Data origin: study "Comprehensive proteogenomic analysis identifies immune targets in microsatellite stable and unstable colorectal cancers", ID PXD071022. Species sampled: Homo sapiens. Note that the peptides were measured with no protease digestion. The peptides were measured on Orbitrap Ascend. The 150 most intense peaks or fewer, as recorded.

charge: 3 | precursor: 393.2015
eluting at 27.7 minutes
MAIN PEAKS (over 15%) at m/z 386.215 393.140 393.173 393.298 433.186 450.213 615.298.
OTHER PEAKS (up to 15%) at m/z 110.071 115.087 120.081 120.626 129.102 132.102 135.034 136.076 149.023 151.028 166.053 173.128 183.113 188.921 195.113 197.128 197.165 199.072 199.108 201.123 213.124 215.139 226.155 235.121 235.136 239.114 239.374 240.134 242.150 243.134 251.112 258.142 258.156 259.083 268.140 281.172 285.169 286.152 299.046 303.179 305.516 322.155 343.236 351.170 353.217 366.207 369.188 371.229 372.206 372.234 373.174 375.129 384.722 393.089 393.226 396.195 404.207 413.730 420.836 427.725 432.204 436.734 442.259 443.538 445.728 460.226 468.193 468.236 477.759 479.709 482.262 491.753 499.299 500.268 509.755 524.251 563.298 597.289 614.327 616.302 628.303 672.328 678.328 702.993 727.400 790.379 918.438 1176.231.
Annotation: y1 = 166.053 | b2-H2O = 240.134 | b2 = 258.142 | y2-CH4SO = 258.156 | y2 = 322.155 | a3 = 343.236 | b3-H2O = 353.217 | b3 = 371.229 | b3 M+1 = 372.234 | y3-CH4SO = 386.215 | y3-H2O = 432.204 | y3-NH3 = 433.186 | y3 = 450.213 | b4-H2O = 482.262 | y4-CH4SO = 499.299 | b4 = 500.268 | y4 = 563.298 | b5-H2O = 597.289 | y5-CH4SO = 614.327 | b5 = 615.298 | b5 M+1 = 616.302 | y5 = 678.328
Candidates, best first:
  KEIEDLQRM(+15.99): 99%
Modified residues: oxidation on M9; Calculated mass: 1176.5809 Da; Bond coverage: 7 of 8; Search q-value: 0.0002; Organism: Homo sapiens; Neutral mass: 1176.583 Da